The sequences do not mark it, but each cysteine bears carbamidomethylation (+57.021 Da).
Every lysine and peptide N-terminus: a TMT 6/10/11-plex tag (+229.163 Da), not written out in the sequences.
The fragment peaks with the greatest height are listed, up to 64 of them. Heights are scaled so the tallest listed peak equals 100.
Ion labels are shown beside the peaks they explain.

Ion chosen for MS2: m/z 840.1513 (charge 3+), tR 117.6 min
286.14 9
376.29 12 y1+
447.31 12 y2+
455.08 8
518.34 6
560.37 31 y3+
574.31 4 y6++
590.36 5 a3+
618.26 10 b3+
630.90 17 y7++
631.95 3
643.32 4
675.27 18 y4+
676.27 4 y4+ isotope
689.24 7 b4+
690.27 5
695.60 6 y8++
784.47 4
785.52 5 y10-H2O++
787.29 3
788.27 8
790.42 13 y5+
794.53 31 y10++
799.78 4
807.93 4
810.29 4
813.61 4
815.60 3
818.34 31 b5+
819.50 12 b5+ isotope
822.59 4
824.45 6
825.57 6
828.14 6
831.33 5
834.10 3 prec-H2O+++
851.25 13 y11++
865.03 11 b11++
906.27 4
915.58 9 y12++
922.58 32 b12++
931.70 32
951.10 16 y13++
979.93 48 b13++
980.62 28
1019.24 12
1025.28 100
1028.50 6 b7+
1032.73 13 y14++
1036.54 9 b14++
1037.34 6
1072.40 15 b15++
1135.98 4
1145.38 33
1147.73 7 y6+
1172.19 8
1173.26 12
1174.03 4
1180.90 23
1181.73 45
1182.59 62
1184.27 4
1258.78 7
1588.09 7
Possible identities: {"PQYAELPTELKDDIAK": 0.99}
Modifications: only the fixed ones; Theoretical neutral mass: 2517.4299 Da; Precursor mass error: +0.9 ppm; Bonds covered: 14 of 15; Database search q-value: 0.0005; Protein: Hydroxylamine reductase (PAPYR_356, A0ABQ8UVG7); Precursor neutral mass: 2517.432 Da

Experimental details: Sample origin: Paratrimastix pyriformis. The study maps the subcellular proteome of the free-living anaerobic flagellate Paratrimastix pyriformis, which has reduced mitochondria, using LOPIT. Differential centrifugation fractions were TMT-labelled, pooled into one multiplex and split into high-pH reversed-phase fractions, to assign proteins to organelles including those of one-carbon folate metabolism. Digest: trypsin. Instrument = Orbitrap Fusion; fragmentation = CID. Fragments were measured at unit resolution, so match them within 0.5 m/z.